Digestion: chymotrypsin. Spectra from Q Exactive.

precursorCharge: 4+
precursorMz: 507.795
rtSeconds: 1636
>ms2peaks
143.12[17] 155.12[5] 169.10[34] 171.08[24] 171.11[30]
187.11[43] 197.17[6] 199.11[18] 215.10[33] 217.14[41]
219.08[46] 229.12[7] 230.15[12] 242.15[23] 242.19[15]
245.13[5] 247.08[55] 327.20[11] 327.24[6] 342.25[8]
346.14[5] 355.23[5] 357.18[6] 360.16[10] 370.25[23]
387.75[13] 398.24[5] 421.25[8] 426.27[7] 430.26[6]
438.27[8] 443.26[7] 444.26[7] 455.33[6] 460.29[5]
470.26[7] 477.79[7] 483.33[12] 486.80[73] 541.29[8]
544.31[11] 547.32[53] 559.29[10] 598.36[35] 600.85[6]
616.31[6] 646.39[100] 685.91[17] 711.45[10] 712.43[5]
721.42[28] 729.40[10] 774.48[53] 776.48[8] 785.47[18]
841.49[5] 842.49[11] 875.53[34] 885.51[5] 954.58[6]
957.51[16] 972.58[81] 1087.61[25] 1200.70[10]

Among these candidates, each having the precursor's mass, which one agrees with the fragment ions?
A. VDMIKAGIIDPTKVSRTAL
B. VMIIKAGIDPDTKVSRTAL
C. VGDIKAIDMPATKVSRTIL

The answer is A. b and y ions matched: 18 for A, 9 for B and 0 for C.

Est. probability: 99%
Peak labels: 143.12 -> int GI-CO, 171.11 -> int GI, 187.11 -> a2, 199.11 -> int PT, 215.10 -> b2, 217.14 -> int MI-CO, 219.08 -> int DM-CO, 229.12 -> int ID, 230.15 -> int TK, 242.15 -> int AGI, 242.19 -> int IK, 245.13 -> int MI, 247.08 -> int DM, 327.20 -> int PTK, 346.14 -> b3, 355.23 -> int AGII, 360.16 -> int DMI, 370.25 -> int IKAG, 387.75 -> y7²⁺, 426.27 -> int PTKV, 438.27 -> y8²⁺, 443.26 -> y4-NH3, 444.26 -> int MIKA, 460.29 -> y4, 477.79 -> y9-H2O²⁺, 486.80 -> y9²⁺, 544.31 -> y10²⁺, 547.32 -> y5, 600.85 -> y11²⁺, 646.39 -> y6, 685.91 -> y13²⁺, 721.42 -> y14²⁺, 774.48 -> y7, 785.47 -> y15²⁺, 875.53 -> y8, 954.58 -> y9-H2O, 972.58 -> y9, 1087.61 -> y10, 1200.70 -> y11